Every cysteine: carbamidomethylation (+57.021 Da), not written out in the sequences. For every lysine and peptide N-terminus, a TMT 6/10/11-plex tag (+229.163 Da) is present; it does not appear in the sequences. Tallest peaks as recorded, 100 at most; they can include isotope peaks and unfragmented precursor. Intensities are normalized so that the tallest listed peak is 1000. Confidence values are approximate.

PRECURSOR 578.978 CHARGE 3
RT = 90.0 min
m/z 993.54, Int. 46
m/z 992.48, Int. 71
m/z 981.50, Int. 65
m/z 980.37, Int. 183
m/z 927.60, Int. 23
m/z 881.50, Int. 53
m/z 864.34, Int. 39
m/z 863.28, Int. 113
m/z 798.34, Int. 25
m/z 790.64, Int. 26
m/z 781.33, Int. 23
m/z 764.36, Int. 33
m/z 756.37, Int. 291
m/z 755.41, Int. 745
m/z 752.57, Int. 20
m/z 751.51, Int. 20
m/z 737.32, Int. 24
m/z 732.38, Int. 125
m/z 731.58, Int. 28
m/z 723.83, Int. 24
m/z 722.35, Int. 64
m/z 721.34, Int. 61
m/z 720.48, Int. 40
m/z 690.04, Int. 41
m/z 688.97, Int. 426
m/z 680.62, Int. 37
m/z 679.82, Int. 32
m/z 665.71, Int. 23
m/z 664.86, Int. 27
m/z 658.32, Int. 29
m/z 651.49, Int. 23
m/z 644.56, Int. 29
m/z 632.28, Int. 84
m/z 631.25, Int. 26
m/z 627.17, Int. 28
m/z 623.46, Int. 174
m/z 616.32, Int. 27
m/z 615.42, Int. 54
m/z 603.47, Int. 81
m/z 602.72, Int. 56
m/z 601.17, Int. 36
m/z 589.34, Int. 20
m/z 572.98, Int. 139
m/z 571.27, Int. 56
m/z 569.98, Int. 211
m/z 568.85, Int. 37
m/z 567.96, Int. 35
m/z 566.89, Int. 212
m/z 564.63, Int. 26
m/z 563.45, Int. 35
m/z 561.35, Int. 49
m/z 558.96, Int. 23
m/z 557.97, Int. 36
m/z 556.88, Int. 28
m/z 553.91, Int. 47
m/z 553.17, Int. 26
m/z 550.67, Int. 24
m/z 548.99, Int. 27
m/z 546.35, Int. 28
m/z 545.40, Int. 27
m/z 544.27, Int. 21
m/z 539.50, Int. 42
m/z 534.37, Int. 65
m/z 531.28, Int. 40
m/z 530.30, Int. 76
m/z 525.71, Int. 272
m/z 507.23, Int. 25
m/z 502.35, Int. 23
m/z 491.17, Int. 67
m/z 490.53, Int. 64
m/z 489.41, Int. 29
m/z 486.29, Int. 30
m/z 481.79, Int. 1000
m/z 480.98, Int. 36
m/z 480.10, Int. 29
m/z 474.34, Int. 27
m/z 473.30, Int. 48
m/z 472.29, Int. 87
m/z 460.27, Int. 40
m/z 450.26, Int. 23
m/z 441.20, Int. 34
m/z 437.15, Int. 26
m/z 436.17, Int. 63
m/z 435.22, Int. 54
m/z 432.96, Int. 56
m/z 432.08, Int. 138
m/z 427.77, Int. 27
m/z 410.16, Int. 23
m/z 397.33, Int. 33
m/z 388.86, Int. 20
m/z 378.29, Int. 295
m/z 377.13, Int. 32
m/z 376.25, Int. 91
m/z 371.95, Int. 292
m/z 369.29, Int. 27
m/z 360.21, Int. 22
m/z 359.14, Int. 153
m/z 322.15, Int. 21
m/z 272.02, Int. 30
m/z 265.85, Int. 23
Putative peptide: GGADTYSVPSVLSPR (prob. 99%)
PTMs: only the fixed ones; Elemental formula: C73[13C]4H124N19[15N]O25; Theoretical neutral mass: 1733.9151 Da; Matched intensity: 51%; Bonds covered: 8 of 14; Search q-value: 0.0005; From protein: Nidogen-1 (NID1, P14543); Location: 321-335; Species: Homo sapiens; Order not shown by the fragments: G1-D4, Y6-V8, P14-R15
Annotated peaks: [(359.14, "y3"), (360.21, "y3 iso1"), (378.29, "y7++"), (472.29, "y4"), (481.79, "b8-H2O++"), (530.30, "b4"), (571.27, "y5"), (572.98, "parent-H2O+++"), (603.47, "y11++"), (623.46, "b11-H2O++"), (631.25, "b5"), (632.28, "b11++"), (658.32, "y6"), (688.97, "b12++"), (732.38, "b13++"), (755.41, "y7"), (756.37, "y7 iso1"), (980.37, "b8"), (981.50, "b8 iso1")]

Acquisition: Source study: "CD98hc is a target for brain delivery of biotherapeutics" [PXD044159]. The biological source of the sample is Homo sapiens. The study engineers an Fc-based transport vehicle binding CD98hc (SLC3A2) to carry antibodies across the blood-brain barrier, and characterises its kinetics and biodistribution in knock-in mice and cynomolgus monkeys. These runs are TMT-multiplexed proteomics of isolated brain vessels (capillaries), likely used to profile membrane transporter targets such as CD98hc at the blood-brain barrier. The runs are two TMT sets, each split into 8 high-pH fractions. Cleaved with trypsin. Spectra from Orbitrap Fusion, fragmentation method CID. MS2 resolution: low (0.5 m/z tolerance).